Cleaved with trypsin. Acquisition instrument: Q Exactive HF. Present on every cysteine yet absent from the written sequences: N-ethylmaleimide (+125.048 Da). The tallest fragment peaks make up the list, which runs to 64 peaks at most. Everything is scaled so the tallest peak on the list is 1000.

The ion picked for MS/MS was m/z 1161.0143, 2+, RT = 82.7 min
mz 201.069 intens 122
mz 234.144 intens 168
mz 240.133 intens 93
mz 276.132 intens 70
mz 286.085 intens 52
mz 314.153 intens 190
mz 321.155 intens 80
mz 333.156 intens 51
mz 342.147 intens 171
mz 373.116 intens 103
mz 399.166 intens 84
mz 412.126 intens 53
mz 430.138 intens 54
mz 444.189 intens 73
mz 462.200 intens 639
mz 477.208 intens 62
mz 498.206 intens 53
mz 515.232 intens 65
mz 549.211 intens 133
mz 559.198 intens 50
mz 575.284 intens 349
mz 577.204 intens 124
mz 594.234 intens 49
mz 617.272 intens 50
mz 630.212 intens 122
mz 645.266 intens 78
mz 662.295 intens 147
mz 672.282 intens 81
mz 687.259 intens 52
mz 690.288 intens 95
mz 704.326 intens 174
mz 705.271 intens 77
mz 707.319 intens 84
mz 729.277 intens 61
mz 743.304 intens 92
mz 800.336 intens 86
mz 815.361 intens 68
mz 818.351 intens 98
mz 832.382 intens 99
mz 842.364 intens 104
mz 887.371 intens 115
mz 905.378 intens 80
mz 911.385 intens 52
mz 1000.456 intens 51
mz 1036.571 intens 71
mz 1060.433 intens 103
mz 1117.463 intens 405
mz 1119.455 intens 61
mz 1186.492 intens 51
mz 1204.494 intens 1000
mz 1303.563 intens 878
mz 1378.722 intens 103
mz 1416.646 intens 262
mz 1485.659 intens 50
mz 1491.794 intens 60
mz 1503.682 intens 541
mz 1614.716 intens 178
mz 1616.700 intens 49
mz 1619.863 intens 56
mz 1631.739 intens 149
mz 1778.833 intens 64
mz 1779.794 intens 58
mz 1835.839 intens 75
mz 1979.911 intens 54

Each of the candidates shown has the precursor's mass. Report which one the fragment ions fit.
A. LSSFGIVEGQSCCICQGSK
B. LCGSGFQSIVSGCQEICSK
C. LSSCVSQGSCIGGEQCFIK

Option: B; peptide: LCGSGFQSIVSGCQEICSK. Ion types: b and y; matched: 1 for A, 18 for B and 0 for C.

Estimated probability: 99%
Labelled peaks: 234.144: y2; 276.132: int(FQ); 286.085: int(CG); 314.153: a2; 333.156: int(GFQ); 342.147: b2; 373.116: int(CGS); 399.166: b3; 430.138: int(CGSG); 444.189: y3-H2O; 462.200: y3; 575.284: y4; 594.234: y9-NH3++; 662.295: a6; 672.282: b6-H2O; 690.288: b6; 704.326: y5; 800.336: b7-H2O; 815.361: y6-NH3; 818.351: b7; 832.382: y6; 887.371: b8-H2O; 905.378: b8; 1000.456: b9-H2O; 1060.433: y7; 1117.463: y8; 1186.492: y9-H2O; 1204.494: y9; 1303.563: y10; 1416.646: y11; 1485.659: y12-H2O; 1503.682: y12; 1614.716: y13-NH3; 1631.739: y13; 1835.839: y15